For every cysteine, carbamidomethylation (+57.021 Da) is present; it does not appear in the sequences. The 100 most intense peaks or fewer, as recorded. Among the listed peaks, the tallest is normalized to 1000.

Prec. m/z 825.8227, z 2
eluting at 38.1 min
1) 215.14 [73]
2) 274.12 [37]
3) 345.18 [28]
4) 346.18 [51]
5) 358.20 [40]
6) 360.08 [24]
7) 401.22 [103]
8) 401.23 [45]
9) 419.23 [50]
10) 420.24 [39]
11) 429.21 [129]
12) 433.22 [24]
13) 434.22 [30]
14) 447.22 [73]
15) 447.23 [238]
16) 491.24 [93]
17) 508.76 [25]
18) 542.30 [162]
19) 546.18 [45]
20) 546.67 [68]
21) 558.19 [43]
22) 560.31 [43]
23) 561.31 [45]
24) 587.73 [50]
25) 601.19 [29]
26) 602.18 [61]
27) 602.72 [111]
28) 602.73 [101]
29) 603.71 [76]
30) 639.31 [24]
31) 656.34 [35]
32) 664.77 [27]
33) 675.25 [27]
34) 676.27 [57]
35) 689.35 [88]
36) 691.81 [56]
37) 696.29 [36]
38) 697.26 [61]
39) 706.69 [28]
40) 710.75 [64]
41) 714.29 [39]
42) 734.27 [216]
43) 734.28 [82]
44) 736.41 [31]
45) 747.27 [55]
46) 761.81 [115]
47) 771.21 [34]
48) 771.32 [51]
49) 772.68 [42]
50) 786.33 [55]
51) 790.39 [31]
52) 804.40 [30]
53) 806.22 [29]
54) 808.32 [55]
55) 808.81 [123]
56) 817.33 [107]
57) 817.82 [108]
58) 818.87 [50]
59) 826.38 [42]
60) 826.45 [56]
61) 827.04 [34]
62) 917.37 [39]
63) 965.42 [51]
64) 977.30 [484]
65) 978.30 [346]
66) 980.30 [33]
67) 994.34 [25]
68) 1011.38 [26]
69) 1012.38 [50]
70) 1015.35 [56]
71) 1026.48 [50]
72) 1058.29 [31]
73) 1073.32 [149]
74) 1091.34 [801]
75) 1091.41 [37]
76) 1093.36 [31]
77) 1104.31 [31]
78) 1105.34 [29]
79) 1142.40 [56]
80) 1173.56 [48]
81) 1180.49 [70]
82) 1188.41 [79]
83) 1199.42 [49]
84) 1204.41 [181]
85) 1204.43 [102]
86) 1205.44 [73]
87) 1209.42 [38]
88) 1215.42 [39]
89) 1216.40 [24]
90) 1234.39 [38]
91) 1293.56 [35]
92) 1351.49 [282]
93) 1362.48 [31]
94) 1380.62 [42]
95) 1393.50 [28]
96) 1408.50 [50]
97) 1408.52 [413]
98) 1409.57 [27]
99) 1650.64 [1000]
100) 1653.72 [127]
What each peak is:
m/z 434.22: y3
m/z 491.24: y4
m/z 734.27: y5
m/z 977.30: y6
m/z 1091.34: y7
m/z 546.18: y7^2
m/z 1204.43: y8
m/z 602.72: y8^2
m/z 1351.49: y9
m/z 1408.52: y10
m/z 447.23: b4
m/z 560.31: b5
m/z 917.37: b7
m/z 429.21: b4-18
m/z 542.30: b5-18
m/z 656.34: b6-18
m/z 1142.40: b8-18
m/z 1199.42: b9-18
m/z 215.14: a2
m/z 419.23: a4
m/z 817.33: prec-17^2
m/z 1650.64: prec
m/z 978.30: y6 13C
m/z 1205.44: y8 13C
Peptide: EIGFINY(+79.97)Y(+79.97)GMQR
Estimated probability: 99%
Not ruled out: none in contention
Share of listed intensity explained: 56%
Cleavages seen: 8 of 11
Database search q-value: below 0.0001
From protein: Pseudouridylate synthase 7 homolog (PUS7, Q96PZ0)
Taxon: Homo sapiens
Order taken from the database: E1-I2, M10-R12

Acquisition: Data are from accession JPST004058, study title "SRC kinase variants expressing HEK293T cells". Species of origin: Homo sapiens. The sample: strain: HEK293T; material: cell lysate; extract: TiO2 phosphopeptide enrichment. The digestion used trypsin.